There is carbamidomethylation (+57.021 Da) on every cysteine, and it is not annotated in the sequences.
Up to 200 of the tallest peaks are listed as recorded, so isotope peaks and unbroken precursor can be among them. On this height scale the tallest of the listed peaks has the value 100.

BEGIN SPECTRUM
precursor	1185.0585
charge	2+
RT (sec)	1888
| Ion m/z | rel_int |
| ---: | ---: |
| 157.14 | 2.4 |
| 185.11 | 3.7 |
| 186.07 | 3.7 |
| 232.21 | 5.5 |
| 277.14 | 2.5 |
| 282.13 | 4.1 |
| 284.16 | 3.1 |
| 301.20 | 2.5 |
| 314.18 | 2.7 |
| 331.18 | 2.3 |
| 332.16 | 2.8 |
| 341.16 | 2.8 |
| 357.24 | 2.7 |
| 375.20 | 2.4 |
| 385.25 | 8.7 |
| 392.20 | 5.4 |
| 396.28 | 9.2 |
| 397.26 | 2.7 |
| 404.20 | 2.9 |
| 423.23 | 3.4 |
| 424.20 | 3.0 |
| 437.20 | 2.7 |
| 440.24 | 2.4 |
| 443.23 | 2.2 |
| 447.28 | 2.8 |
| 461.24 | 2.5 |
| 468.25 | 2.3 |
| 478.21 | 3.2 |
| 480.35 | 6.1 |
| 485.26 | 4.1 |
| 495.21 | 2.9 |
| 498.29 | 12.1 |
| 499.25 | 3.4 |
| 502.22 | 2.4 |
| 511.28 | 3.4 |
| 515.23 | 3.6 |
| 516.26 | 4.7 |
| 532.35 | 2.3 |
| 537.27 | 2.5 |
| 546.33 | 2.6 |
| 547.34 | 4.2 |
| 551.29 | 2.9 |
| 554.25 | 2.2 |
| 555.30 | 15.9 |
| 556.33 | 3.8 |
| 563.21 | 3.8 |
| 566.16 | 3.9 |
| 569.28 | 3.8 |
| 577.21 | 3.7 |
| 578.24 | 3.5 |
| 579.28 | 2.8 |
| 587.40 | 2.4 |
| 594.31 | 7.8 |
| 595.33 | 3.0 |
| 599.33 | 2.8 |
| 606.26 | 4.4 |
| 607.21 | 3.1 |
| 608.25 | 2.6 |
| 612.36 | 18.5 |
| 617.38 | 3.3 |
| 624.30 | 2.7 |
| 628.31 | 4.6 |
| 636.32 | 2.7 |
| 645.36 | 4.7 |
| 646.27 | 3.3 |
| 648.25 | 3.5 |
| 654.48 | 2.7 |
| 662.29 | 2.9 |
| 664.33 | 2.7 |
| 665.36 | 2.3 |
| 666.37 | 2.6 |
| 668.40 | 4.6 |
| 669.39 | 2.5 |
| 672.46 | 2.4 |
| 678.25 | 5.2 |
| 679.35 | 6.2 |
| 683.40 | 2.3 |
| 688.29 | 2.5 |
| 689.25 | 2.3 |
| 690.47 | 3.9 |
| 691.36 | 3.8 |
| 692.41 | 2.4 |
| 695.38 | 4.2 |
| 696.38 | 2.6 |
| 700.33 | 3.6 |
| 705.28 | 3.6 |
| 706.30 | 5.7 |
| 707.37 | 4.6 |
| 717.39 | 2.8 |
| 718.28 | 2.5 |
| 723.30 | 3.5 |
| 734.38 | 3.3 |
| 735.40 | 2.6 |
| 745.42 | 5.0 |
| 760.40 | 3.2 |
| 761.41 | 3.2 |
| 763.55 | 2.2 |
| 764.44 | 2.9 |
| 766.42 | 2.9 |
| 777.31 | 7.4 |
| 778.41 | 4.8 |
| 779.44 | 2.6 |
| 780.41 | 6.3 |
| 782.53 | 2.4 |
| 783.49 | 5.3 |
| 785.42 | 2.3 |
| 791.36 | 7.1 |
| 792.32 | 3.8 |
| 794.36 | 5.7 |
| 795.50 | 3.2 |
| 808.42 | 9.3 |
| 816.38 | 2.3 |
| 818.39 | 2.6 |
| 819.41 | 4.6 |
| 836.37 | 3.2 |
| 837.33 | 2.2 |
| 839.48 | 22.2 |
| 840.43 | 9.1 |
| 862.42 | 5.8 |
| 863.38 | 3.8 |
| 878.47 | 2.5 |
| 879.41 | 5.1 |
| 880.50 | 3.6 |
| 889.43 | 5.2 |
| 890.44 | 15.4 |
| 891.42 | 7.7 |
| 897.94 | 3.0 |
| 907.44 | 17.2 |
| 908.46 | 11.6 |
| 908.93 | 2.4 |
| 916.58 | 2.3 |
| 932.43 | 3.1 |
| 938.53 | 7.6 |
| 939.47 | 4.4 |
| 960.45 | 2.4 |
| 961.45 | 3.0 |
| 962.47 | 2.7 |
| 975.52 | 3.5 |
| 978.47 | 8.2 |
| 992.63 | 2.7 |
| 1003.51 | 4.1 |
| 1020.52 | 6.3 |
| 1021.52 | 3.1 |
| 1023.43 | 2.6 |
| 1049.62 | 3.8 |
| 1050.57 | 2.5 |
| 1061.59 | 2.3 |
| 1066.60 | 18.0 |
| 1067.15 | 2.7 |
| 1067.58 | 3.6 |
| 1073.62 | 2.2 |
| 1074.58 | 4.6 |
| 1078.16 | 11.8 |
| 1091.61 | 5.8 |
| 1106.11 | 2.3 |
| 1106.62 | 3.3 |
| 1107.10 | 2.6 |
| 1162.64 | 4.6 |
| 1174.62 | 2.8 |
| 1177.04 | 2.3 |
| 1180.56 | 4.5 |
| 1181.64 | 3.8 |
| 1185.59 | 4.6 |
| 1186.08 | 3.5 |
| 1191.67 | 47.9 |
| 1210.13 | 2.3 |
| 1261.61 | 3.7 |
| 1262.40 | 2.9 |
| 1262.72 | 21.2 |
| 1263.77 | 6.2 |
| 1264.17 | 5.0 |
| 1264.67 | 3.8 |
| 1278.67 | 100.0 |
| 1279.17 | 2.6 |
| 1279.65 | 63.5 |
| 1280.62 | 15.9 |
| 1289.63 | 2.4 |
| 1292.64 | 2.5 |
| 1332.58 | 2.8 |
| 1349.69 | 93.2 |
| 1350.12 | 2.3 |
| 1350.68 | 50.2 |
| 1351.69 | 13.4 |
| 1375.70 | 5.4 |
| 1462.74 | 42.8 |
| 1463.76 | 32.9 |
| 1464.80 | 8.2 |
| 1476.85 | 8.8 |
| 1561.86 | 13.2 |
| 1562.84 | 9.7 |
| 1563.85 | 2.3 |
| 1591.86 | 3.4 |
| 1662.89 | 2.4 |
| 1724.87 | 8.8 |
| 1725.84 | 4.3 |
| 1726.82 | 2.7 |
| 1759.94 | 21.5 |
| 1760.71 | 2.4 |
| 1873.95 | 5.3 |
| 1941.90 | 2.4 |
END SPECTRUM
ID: AIENGCYVIAPDQVGNIYCGR
Probability correct: 0.99
Modifications: only the fixed ones | Formula: C101H157N29O33S2 | Error: +3.6 ppm | Share of listed intensity explained: 42% | Cleavages seen: 16 of 20 | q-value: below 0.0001 | Organism: Nitrosopumilus maritimus | Residues the ladder does not order: A1-I2, P11-D12, G15-N16, G20-R21
Matched peaks:
1278.67	y11
1349.69	y12
1462.74	y13
1463.76	y13 isotope
839.48	y7
1066.60	y9
907.44	b8
555.30	y4
890.44	b8-NH3
1561.86	y14
908.46	b8 isotope
1562.84	y14 isotope
808.42	b7
840.43	y7 isotope
1724.87	y15
891.42	b8-NH3 isotope
938.53	y8
791.36	b7-NH3
1020.52	b9
780.41	a7
1091.61	b10
232.21	y2
392.20	y3
889.43	b8-H2O
645.36	b6
668.40	y5
628.31	b6-NH3
1074.58	b10-NH3
939.47	y8 isotope
1725.84	y15 isotope
485.26	b5
1003.51	b9-NH3
792.32	b7-NH3 isotope
556.33	y4 isotope
1261.61	y11-NH3
185.11	b2
617.38	a6
1021.52	b9 isotope
764.44	y6-H2O
992.63	a9
314.18	b3
669.39	y5 isotope
537.27	y4-H2O
1941.90	y17
375.20	y3-NH3
468.25	b5-NH3
1073.62	b10-H2O

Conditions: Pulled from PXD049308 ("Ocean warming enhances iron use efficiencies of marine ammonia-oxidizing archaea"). The sample is from Nitrosopumilus maritimus SCM1. Digestion was done with trypsin. Data acquired on Orbitrap Fusion. Fragment masses are of low resolution, good to about 0.5 m/z.